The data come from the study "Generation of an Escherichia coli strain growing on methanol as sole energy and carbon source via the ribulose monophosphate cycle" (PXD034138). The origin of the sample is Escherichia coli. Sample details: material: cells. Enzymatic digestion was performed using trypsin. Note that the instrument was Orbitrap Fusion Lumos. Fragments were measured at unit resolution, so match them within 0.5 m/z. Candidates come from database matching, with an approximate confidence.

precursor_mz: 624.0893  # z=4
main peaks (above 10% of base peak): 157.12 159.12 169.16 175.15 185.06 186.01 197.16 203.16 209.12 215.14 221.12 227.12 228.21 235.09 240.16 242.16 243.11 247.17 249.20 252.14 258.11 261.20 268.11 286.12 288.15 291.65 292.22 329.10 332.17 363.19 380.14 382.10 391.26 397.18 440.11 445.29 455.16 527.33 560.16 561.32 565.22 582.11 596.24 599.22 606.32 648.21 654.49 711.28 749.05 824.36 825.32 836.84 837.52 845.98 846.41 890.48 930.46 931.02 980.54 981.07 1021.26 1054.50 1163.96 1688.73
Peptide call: ALTTFTGLPHRFEVVLEHNGVR
Estimated confidence: confident
Theoretical neutral mass: 2492.3288 Da; Source protein: UDP-N-acetylmuramoylalanine--D-glutamate ligase (murD, Q8X9Y9)
Annotated peaks: 175.15: y1+, 445.29: y4+, 582.11: y5+, 291.65: y5++, 711.28: y6+, 824.36: y7+, 1688.73: y14+, 930.46: y16++, 980.54: y17++, 1054.50: y18++, 185.06: b2+, 286.12: b3+, 565.22: y5-NH3+, 258.11: a3+, 157.12: a2+ or y1-H2O+